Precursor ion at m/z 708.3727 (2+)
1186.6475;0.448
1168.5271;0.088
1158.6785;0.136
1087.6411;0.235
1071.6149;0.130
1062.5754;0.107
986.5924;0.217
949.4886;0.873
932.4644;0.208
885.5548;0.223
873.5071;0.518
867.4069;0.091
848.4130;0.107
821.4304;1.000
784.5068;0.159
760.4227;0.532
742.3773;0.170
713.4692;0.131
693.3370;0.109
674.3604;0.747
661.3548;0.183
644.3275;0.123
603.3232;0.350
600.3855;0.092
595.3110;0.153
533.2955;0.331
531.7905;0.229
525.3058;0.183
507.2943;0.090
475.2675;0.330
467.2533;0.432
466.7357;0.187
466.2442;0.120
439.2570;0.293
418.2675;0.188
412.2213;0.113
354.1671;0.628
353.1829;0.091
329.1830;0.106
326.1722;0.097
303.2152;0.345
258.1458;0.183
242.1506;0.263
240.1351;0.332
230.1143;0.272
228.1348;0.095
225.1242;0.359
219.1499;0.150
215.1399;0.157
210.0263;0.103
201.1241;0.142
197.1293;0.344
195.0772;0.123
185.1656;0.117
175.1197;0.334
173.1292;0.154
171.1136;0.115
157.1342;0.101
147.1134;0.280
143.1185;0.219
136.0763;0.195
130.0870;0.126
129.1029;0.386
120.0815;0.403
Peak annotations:
y1: 147.1134
y2: 303.2152
y4: 475.2675
y5: 603.3232
y6: 674.3604
y7: 821.4304
y8: 949.4886
y9: 1062.5754
y9(2+): 531.7905
b2: 225.1242
b3: 354.1671
b4: 467.2533
b5: 595.3110
b6: 742.3773
y1-H2O: 129.1029
y1-NH3: 130.0870
y8-NH3: 932.4644
y8-H2O(2+): 466.2442
y8-NH3(2+): 466.7357
a2: 197.1293
a3: 326.1722
a4: 439.2570
IQ internal: 242.1506
imm(F): 120.0815
Rank 1: [-17.0265]-QIEIQFAQGDRK (prob. 99%)
Molecular formula: C62H98N18O20 | Theoretical neutral mass: 1414.7205 Da | Precursor error: +7.3 ppm | Backbone bonds with an ion: 9 of 11 | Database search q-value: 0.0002 | Measured neutral mass: 1414.731 Da | Residues whose order the peaks leave open: Q1-I2, G9-D10

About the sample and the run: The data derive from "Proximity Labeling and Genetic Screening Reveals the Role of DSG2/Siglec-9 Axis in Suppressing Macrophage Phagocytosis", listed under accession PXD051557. Taxon: Homo sapiens. The protein sample was treated with trypsin for digestion. The measurements used Q Exactive as the mass spectrometer and HCD for fragmentation.